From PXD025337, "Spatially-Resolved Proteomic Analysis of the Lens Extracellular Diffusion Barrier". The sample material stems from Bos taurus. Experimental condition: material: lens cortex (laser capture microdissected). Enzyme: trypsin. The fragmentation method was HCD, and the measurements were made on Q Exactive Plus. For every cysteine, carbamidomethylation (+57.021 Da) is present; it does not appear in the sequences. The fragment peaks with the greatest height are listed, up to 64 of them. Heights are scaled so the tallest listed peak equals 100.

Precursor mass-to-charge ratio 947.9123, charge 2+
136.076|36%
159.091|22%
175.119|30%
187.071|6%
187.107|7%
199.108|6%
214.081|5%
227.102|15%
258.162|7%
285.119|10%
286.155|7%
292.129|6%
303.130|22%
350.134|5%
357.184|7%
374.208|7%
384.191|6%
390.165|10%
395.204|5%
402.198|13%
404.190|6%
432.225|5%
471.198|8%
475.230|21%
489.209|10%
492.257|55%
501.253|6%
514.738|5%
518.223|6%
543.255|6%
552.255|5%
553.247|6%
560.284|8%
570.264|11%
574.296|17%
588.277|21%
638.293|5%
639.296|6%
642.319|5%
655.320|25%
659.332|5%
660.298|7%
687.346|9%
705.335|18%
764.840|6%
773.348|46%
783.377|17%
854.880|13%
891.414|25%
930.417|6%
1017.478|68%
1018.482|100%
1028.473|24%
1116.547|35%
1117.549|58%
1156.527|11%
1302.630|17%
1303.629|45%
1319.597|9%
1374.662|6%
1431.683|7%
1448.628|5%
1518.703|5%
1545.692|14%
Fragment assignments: y_12++ at 773.348 | imm(Y) at 136.076 | y_1 at 175.119 | y_7 at 891.414 | y_8 at 1028.473 | imm(W) at 159.091 | y_6 at 705.335 | y_5 at 574.296 | y_12 at 1545.692 | y_13++ at 854.880 | y_9 at 1156.527 | int EYP at 390.165 | y_10 at 1319.597 | y_10++ at 660.298 | y_3 at 404.190 | int PEYQ at 518.223 | b_2 at 187.071 | y_12-NH3++ at 764.840 | y_11 at 1448.628 | b_3 at 350.134 | y_8++ at 514.738
Match: GEYPEYQHWMGLNDR - 99%
PTMs: none | Molecular formula: C84H115N23O26S | Precursor error: -0.2 ppm | Source protein: Gamma-crystallin S (CRYGS, P06504) | Residues: 65-79 | Order not fixed by the main ion series: G1-E2, G11-L12, N13-D14